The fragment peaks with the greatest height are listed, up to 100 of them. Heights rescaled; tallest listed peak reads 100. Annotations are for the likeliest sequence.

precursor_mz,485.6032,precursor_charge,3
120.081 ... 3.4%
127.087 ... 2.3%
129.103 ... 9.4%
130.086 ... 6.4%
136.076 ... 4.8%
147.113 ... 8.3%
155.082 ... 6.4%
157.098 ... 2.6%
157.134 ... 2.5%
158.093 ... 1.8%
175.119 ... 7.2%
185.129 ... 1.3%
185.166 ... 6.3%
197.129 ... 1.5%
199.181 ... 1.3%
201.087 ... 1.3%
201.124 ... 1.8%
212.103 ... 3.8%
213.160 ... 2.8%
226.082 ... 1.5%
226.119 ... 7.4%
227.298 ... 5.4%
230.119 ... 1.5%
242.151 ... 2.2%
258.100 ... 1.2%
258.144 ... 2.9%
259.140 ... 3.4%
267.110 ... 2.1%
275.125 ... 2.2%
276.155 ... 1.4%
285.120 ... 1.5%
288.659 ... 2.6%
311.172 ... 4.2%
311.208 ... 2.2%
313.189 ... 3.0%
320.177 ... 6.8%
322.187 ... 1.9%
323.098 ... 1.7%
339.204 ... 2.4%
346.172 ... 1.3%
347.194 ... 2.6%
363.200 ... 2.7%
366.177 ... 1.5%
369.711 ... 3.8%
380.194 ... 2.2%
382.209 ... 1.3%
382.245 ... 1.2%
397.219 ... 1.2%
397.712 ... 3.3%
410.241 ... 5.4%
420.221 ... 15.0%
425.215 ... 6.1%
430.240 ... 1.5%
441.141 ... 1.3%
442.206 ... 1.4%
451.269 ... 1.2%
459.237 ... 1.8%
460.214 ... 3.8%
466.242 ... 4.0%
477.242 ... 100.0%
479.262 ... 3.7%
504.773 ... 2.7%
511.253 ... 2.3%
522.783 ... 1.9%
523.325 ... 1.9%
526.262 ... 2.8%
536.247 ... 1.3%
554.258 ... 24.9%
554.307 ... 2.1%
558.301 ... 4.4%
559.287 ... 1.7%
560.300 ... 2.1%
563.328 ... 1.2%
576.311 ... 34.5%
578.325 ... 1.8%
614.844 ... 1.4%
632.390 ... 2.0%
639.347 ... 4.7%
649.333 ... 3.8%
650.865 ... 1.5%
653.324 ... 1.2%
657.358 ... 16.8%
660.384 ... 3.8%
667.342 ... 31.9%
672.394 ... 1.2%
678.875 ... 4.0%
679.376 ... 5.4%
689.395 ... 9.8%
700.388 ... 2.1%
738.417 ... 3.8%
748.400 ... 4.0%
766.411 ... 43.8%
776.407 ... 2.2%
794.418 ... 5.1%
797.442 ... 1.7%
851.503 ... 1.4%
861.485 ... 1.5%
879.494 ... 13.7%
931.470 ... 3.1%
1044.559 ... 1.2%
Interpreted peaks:
175.119 → y1 +R
363.200 → y3 +ST
420.221 → y4 +G
477.242 → y5 +G
576.311 → y6 +V
288.659 → y6^2+
689.395 → y7 +L
425.215 → b4
554.258 → b5 +E
667.342 → b6 +I
766.411 → b7 +V
879.494 → b8 +L
158.093 → y1-NH3
259.140 → y2-NH3
346.172 → y3-NH3
460.214 → y5-NH3
230.119 → y5-H2O^2+
558.301 → y6-H2O
559.287 → y6-NH3
536.247 → b5-H2O
649.333 → b6-H2O
748.400 → b7-H2O
861.485 → b8-H2O
397.219 → a4
526.262 → a5
639.347 → a6
738.417 → a7
851.503 → a8
129.103 → int. VG-CO
157.098 → int. VG
185.166 → int. IV-CO
201.124 → int. TV
213.160 → int. IV
267.110 → int. HE
366.177 → int. VHE
380.194 → int. HEI
479.262 → int. VHEI
Interpretation: STVHEIVLVGGSTR (0.99)
PTMs: none; Chemical formula: C62H107N19O21; Calculated mass: 1453.7889 Da; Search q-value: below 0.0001

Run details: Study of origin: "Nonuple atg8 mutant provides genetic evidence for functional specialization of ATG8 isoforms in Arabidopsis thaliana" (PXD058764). The sample originates from Arabidopsis thaliana. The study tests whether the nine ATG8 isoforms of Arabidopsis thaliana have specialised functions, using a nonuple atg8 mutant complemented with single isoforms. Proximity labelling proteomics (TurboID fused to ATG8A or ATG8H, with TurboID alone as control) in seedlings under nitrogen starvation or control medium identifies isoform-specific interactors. The sample: strain: Col-0; material: seedlings, 7-day-old; extract: streptavidin pull-down of biotinylated proteins, on-bead trypsin digest. The digesting enzyme was trypsin. Fragment spectra were generated by HCD and measured on Orbitrap Exploris 480.